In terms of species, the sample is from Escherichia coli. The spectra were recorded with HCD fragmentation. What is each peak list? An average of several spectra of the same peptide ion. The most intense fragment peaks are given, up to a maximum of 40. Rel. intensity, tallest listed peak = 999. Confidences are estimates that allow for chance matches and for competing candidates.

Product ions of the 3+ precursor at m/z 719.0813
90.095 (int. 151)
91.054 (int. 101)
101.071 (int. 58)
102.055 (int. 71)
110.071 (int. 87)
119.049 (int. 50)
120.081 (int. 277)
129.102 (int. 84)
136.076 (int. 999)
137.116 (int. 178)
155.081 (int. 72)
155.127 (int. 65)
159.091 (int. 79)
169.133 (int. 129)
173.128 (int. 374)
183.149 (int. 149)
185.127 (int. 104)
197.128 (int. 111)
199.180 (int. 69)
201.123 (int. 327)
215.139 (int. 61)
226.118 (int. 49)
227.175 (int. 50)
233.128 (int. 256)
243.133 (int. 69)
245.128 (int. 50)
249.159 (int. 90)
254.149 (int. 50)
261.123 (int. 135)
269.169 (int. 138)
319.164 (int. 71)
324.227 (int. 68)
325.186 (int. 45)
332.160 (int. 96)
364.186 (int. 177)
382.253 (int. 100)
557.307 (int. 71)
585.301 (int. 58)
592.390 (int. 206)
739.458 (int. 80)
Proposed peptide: SLYIPYAGPVLLEFPLLNK[+8.0142]
Conf.: 0.90
Mods: a heavy SILAC label on K19; Theoretical neutral mass: 2154.2220 Da; Share of listed intensity explained: 80%; Cleavages seen: 7 of 18; Protein: NAD-dependent malic enzyme (maeA, P26616); Residues: 10-28; Taxon: Escherichia coli; Order taken from the database: S1-L2, I4-E13, P15-L16
Ions assigned: 102.055 = imm E, 120.081 = imm F, 136.076 = imm Y, 137.116 = y(1)-18, 155.081 = int(GP), 155.127 = y(1), 169.133 = int(PV-28), 173.128 = a(2), 197.128 = int(PV), 199.180 = int(LL-28), 201.123 = b(2), 215.139 = int(LE-28), 226.118 = int(AGP), 227.175 = int(LL), 233.128 = int(PY-28), 243.133 = int(LE), 245.128 = int(FP), 254.149 = int(GPV), 261.123 = int(PY), 269.169 = y(2), 324.227 = int(PLL), 325.186 = int(AGPV), 332.160 = int(PYA), 364.186 = b(3), 382.253 = y(3), 585.301 = int(PYAGPV), 592.390 = y(5), 739.458 = y(6)